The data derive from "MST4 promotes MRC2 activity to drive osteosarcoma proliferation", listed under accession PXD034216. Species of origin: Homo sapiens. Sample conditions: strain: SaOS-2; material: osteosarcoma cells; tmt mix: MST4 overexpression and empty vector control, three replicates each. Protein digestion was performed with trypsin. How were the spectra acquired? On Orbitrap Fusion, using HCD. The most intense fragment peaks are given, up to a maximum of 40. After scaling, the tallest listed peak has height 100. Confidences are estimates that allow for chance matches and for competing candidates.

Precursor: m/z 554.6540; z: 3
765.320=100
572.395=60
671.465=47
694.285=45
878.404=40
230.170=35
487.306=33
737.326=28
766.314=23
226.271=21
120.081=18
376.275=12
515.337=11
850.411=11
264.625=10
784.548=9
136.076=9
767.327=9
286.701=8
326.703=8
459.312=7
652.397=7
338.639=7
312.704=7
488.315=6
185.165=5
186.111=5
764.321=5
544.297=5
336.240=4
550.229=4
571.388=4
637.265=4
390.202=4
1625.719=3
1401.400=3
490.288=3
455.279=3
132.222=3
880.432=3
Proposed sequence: (tmt)-C(cam)C(cam)SGAIIVLT(-h2o)K(tmt), very likely
Modifications: a TMT 6/10/11-plex tag on the N-terminus, carbamidomethylation on C1, carbamidomethylation on C2, dehydration on T10 and a TMT 6/10/11-plex tag on K11
Formula: C67[13C]8H130N16[15N]2O19S2
Mass error: -0.5 ppm
Matched intensity: 67%
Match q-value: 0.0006
Species: Homo sapiens
Measured neutral mass: 1660.940 Da
Order taken from the database: none
Fragment assignments: {"b5": 765.320, "y3": 572.395, "y4": 671.465, "b4": 694.285, "b6": 878.404, "whole tag": 230.170, "a5": 737.326, "y1": 376.275, "a6": 850.411, "y5": 784.548, "y3^2": 286.701, "y2": 459.312, "y4^2": 336.240, "b2": 550.229, "b3": 637.265, "b1": 390.202}